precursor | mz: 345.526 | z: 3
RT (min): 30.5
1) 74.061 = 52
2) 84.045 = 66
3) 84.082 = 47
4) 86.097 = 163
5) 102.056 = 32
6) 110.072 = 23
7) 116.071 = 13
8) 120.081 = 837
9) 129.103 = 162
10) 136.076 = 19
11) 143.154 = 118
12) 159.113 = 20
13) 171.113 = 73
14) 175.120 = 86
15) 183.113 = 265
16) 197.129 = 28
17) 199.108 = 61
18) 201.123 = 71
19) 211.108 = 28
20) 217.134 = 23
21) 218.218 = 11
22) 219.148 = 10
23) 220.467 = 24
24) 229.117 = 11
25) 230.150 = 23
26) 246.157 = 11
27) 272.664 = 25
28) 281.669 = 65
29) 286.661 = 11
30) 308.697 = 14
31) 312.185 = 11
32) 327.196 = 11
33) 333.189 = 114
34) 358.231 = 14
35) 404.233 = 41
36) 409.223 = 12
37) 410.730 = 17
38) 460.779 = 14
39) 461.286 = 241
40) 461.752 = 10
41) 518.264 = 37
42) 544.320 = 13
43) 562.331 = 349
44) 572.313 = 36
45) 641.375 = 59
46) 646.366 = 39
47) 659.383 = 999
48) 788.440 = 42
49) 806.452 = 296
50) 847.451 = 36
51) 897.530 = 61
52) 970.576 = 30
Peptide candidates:
1. EVFPTKSAR	99%
PTMs: none
Calculated monoisotopic mass: 1033.5556 Da
Explained intensity: 74%
Bonds covered: 7 of 8
Protein match: Alpha/beta hydrolase domain-containing protein 17A (ABHD17A, Q96GS6)
Residues the ladder does not order: E1-V2
Annotation: 74.06 = immonium T; 84.05 = immonium E-H2O; 84.08 = immonium K-NH3; 102.06 = a1; 120.08 = immonium F; 171.11 = int. PT-CO; 175.12 = y1; 199.11 = int. PT; 201.12 = a2; 211.11 = b2-H2O; 220.47 = y6+++; 229.12 = b2; 230.15 = int. TK; 246.16 = y2; 272.66 = y5-H2O++; 281.67 = y5++; 333.19 = y3; 461.29 = y4; 544.32 = y5-H2O; 562.33 = y5; 641.38 = y6-H2O; 659.38 = y6; 788.44 = y7-H2O; 806.45 = y7

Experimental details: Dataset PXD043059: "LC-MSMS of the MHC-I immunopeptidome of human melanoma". Species: Homo sapiens. The sample: extract: MHC class I immunoprecipitated peptides. Protease digestion: not performed. Analysis was carried out on orbitrap.